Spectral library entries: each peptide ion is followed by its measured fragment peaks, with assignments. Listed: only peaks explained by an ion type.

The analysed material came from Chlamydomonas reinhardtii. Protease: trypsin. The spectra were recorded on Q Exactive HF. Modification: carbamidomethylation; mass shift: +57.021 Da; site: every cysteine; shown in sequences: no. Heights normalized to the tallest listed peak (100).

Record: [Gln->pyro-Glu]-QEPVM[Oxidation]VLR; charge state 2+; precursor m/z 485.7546
mz[534.305]=100 y(4); mz[470.307]=99 y(4)-CH4SO; mz[730.424]=76 y(6); mz[569.378]=73 y(5)-CH4SO; mz[666.430]=71 y(6)-CH4SO; mz[175.119]=59 y(1);
mz[387.271]=24 y(3); mz[288.202]=19 y(2); mz[344.162]=13 internal PVM[Oxidation]; mz[158.092]=10 y(1)-NH3; mz[338.136]=9 b(3); mz[437.202]=9 b(4)
P(correct): 99%

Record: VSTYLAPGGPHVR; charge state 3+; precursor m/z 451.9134
mz[719.393]=100 y(7); mz[790.431]=32 y(8); mz[622.341]=24 y(6); mz[903.517]=11 y(9); mz[565.322]=5 y(5); mz[237.123]=5 internal TY-CO;
mz[702.367]=4 y(7)-NH3; mz[508.297]=4 y(4); mz[545.282]=3 internal PGGPHV; mz[265.118]=3 internal TY; mz[175.119]=3 y(1); mz[277.154]=3 internal YL;
mz[378.202]=3 internal TYL; mz[249.160]=3 internal YL-CO; mz[773.407]=2 y(8)-NH3; mz[159.113]=1 a(2)
P(correct): 99%

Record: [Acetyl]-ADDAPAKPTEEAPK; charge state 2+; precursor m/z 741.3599
mz[1067.570]=100 y(10); mz[771.389]=99 y(7); mz[1481.717]=32 parent; mz[344.108]=32 b(3); mz[899.479]=22 y(8); mz[244.165]=14 y(2);
mz[656.326]=13 y(6)-H2O; mz[297.192]=13 y(3)-H2O; mz[528.231]=12 internal PTEEA; mz[970.522]=9 y(9); mz[415.147]=9 b(4); mz[753.377]=8 y(7)-H2O;
mz[231.062]=6 internal DD; mz[129.102]=6 y(1)-H2O; mz[457.191]=5 internal PTEE; mz[570.314]=5 y(11)++ isotope; mz[315.203]=5 y(3); mz[624.340]=5 internal PAKPTE;
mz[444.243]=4 y(4); mz[569.814]=4 y(11)++; mz[512.203]=3 b(5); mz[226.155]=3 y(2)-H2O; mz[316.115]=3 a(3); mz[302.100]=3 internal DDA;
mz[169.097]=2 internal AP; mz[200.140]=1 internal AK; mz[114.055]=1 b(1); mz[203.066]=1 internal DD-CO; mz[147.113]=1 y(1); mz[240.135]=1 internal APA
P(correct): 99%